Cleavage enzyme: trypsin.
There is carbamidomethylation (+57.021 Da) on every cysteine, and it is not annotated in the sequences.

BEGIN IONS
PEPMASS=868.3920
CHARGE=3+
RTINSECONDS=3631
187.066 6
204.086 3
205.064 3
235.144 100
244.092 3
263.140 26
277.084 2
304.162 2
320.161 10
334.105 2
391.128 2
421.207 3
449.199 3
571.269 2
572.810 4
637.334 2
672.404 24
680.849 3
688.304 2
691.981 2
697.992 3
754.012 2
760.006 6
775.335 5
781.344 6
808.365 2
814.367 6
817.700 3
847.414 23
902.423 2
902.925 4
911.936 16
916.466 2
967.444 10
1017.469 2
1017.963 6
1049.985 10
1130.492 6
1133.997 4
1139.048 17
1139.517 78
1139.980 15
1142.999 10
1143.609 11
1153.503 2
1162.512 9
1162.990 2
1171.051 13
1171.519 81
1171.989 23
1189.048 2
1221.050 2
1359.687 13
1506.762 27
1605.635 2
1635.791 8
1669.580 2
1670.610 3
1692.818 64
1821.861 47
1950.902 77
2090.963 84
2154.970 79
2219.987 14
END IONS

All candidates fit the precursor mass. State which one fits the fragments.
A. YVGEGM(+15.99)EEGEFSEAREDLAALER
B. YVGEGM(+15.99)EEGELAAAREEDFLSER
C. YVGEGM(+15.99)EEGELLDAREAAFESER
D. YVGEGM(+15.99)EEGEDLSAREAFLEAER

Choice A, YVGEGM(+15.99)EEGEFSEAREDLAALER. The matched b and y ions number 14 for A, 10 for B, 10 for C and 10 for D.

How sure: 0.99
Annotation: 235.144 (a2), 2090.963 (y19-CH4SO), 2154.970 (y19), 1950.902 (y17), 1692.818 (y15), 1821.861 (y16), 1506.762 (y13), 263.140 (b2), 672.404 (y6), 1359.687 (y12), 1143.609 (y10), 320.161 (b3), 967.444 (y17-NH3++), 1162.512 (y21-NH3++), 1635.791 (y14), 902.925 (y16-NH3++), 1133.997 (y20-NH3++), 244.092 (internal-GEG), 421.207 (a4), 449.199 (b4), 205.064 (internal-GM(+15.99)), 916.466 (y8), 334.105 (internal-EGM(+15.99)), 391.128 (internal-GEGM(+15.99)), 902.423 (y16-H2O++), 277.084 (internal-M(+15.99)E), 304.162 (y2)